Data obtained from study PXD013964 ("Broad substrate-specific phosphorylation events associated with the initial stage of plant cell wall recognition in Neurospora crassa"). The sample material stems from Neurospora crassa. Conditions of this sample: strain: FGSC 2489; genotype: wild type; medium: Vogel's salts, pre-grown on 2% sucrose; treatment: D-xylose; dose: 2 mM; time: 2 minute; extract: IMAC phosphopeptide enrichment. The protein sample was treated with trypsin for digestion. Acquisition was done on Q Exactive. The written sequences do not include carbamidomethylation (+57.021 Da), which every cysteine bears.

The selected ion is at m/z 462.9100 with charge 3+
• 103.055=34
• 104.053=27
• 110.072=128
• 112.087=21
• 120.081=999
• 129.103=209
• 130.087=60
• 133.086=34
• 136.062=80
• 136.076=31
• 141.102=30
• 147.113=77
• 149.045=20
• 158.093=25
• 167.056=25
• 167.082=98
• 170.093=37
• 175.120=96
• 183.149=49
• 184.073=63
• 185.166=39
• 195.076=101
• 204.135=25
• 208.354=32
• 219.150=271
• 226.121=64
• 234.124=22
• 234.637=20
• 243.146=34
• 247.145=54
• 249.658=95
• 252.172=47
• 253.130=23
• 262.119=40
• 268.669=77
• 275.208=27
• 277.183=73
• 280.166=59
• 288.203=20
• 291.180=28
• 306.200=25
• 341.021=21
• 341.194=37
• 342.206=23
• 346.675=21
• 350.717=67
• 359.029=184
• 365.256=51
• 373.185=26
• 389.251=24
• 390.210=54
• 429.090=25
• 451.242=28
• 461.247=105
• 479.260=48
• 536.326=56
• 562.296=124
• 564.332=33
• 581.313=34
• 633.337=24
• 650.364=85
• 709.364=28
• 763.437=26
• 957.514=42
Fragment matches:
imm. F	120.081
y1-H2O	129.103
y1-NH3	130.087
y1	147.113
a2	219.150
b2	247.145
y2	275.208
y3	389.251
y4	536.326
y5-NH3	633.337
y5	650.364
First choice: FVIS[Phospho]PINFNKK
Confidence in the match: confident
Modified residues: phosphorylation on S4
Molecular formula: C63H100N15O18P
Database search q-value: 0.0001
Protein's organism: Neurospora crassa
Neutral mass: 1385.708 Da
Order taken from the database: F1-V2, I3-I6